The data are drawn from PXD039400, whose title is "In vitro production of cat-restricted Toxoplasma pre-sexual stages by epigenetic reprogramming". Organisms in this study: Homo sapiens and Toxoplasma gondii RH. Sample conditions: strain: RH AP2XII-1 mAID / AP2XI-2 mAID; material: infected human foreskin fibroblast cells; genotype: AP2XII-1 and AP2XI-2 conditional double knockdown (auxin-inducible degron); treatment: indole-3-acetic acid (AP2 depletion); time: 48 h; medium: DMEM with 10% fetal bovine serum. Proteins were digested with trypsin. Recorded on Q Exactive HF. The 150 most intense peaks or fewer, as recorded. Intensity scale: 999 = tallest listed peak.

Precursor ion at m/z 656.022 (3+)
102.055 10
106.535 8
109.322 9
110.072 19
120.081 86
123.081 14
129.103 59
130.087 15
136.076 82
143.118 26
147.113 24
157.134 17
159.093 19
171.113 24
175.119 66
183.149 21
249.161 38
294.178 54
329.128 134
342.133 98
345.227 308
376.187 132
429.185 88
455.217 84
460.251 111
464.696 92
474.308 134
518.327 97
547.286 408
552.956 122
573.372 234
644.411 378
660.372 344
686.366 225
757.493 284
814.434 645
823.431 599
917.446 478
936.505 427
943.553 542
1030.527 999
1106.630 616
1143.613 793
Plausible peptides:
1) [Formyl]-SFLLFSHGLLYLSDLGR - 45%
2) S[Formyl]FLLFSHGLLYLSDLGR - 35%
The peaks do not settle the modification site.
Peak annotations, taking the likeliest candidate: {"175.12": "y1", "345.23": "y3", "460.25": "y4", "547.29": "y5", "660.37": "y6", "823.43": "y7", "936.51": "y8", "1106.63": "y10", "376.19": "b3", "917.45": "b8", "1030.53": "b9", "1143.61": "b10", "143.12": "internal GL-CO", "171.11": "internal GL", "429.19": "internal FSHG", "110.07": "imm H", "120.08": "imm F", "136.08": "imm Y"}